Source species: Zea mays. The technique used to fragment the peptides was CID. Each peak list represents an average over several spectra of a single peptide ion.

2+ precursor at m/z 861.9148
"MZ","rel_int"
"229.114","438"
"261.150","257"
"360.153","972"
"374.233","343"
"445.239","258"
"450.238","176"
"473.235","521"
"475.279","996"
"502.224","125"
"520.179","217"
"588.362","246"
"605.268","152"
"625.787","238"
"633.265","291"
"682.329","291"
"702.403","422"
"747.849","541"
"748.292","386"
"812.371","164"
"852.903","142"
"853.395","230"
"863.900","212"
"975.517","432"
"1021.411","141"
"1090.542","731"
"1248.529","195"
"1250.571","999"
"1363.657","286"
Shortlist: {"VEMLC[Carbamidomethyl]DLC[Carbamidomethyl]NITLNK": "99%"}
Modifications: carbamidomethylation on C5 and carbamidomethylation on C8; Explained intensity: 96%
Fragment assignments: 261.150 -> y2; 374.233 -> y3; 475.279 -> y4; 588.362 -> y5; 702.403 -> y6; 975.517 -> y8; 1090.542 -> y9; 1250.571 -> y10; 625.787 -> y10++; 1363.657 -> y11; 682.329 -> y11++; 747.849 -> y12++; 812.371 -> y13++; 229.114 -> b2; 360.153 -> b3; 473.235 -> b4; 633.265 -> b5; 748.292 -> b6; 1021.411 -> b8; 1248.529 -> b10; 445.239 -> a4; 605.268 -> a5; 852.903 -> precursor-H2O++; 853.395 -> precursor-NH3++; 502.224 -> internal-LC[Carbamidomethyl]DL; 520.179 -> internal-MLC[Carbamidomethyl]D